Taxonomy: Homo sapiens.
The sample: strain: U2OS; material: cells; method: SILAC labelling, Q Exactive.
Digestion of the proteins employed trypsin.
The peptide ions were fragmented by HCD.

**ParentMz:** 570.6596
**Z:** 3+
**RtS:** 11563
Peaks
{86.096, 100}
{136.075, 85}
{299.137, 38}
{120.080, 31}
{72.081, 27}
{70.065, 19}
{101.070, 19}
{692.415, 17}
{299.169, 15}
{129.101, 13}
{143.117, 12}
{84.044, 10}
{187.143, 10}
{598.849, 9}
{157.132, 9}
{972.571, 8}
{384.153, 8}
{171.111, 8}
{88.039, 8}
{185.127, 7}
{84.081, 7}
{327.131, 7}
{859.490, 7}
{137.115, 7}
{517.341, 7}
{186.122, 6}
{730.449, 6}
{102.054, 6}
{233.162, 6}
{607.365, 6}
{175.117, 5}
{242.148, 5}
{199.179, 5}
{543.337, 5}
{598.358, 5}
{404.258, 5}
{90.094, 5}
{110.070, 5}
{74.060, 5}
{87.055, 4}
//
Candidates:
1) YYGLQILENVIKTR: 0.99
Modified residues: none; Molecular formula: C79H128N20O22; Intensity explained: 77%; Bond coverage: 10 of 13; From protein: Exportin-1 (XPO1, O14980); Position in protein: 77-90; Precursor neutral mass: 1708.957 Da; Residues whose order the peaks leave open: N9-V10, K12-T13
Labelled peaks: 72.081 imm. V, 74.060 imm. T, 84.044 imm. E-H2O, 84.081 imm. K-NH3, 86.096 imm. L/I, 87.055 imm. N, 101.070 imm. Q, 102.054 imm. E, 136.075 imm. Y, 143.117 int. GL-CO, 171.111 int. GL, 175.117 y1, 242.148 int. LQ, 299.137 a2, 299.169 int. GLQ, 327.131 b2, 384.153 b3, 404.258 y3, 517.341 y4, 543.337 y9^2, 598.358 y10-H2O^2, 598.849 y10-NH3^2, 607.365 y10^2, 692.415 y12^2, 730.449 y6, 859.490 y7, 972.571 y8